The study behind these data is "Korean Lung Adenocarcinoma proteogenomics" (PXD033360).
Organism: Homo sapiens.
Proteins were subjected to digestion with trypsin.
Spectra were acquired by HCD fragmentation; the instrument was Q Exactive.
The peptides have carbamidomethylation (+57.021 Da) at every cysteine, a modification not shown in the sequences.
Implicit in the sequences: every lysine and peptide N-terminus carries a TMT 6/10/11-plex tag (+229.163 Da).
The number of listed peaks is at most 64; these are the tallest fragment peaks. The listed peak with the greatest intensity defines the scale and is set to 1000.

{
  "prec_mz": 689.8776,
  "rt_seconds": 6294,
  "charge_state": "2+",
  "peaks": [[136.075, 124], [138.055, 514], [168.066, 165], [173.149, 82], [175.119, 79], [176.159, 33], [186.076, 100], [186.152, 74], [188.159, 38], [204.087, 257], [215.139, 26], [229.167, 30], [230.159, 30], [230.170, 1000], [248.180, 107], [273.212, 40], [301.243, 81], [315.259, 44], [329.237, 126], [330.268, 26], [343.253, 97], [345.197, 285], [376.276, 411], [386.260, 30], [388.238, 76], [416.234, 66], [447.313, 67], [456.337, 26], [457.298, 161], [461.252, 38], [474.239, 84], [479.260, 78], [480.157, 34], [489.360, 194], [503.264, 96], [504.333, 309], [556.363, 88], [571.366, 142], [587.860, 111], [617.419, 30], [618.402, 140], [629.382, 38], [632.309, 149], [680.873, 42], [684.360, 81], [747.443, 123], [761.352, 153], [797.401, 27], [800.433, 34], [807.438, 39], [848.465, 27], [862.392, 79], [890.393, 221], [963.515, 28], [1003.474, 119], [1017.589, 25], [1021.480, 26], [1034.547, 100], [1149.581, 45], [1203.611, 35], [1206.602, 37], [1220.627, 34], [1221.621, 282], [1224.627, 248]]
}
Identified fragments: 230.170 = intact tag | 345.197 = b1 | 376.276 = y1 | 388.238 = a2 | 416.234 = b2 | 489.360 = y2 | 503.264 = b3 | 618.402 = y3 | 632.309 = b4 | 680.873 = precursor-H2O²⁺ | 747.443 = y4 | 761.352 = b5 | 890.393 = b6 | 963.515 = y6 | 1003.474 = b7 | 1034.547 = y7
Top hit: DASEEELK, secure
Elemental formula: C53[13C]8H101N11[15N]2O22; Calculated monoisotopic mass: 1377.7393 Da; Mass error: +1.0 ppm; Explained intensity: 43%; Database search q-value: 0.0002; Protein match: DnaJ homolog subfamily C member 21 (DNAJC21, Q5F1R6); Protein positions: 13-20; Species: Homo sapiens